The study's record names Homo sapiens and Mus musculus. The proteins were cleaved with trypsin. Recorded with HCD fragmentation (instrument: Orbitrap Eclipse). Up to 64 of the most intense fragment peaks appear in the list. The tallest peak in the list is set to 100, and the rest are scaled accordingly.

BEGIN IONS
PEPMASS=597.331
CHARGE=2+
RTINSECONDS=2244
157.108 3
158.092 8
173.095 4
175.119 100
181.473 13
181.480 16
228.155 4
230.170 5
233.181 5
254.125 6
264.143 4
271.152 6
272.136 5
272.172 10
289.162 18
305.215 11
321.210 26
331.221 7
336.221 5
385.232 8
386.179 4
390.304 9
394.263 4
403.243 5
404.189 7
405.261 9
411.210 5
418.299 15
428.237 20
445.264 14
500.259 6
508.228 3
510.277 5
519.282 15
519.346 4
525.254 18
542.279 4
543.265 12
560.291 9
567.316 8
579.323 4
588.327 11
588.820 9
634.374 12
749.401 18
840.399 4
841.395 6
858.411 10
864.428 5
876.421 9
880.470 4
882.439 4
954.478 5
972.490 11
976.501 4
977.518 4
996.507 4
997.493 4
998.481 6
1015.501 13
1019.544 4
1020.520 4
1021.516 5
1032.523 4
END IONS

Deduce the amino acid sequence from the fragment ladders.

The precursor is at m/z 597.331, its charge is 2+, and its neutral mass is 1192.647 Da.

y ions read from the C-terminal end; the starting point is water plus a proton (19.018):
y1 175.119: +156.101 = R
y2 331.221: +156.102 = R
y3 445.264: +114.043 = N
y4 560.291: +115.027 = D
Between the last y ion and the whole peptide (MH+): 633.36 = a gap of unknown composition

In the b series, reading runs from the N-terminus and begins at a proton (1.007):
b1 418.299: +417.292 = L/I with the terminal +304.21
b2 519.346: +101.047 = T
b3 634.374: +115.028 = D
b4 749.401: +115.027 = D
b6 1019.544: +270.143 = a gap consistent with N + R
What is left from the last b ion to MH+ less water: 156.10 = R

Match = (tmtpro)-ITDDNRR, mass (calc.) = 1192.648 Da. The steps do not tell L from I, so the letters chosen there are not shown by the ladders.

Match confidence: 99%
Identified fragments: y_1 (175.12); y_2 (331.22); y_3 (445.26); y_4 (560.29); b_1 (418.30); b_2 (519.35); b_3 (634.37); b_4 (749.40); b_6 (1019.54); b_6²⁺ (510.28); y_1-H2O (157.11); y_1-NH3 (158.09); y_3-NH3 (428.24); y_4-H2O (542.28); y_4-NH3 (543.27); y_4-NH3²⁺ (272.14); a_1 (390.30); p-H2O²⁺ (588.33); p-NH3²⁺ (588.82); int NR (271.15); int DNR (386.18); cleaved tag (305.22)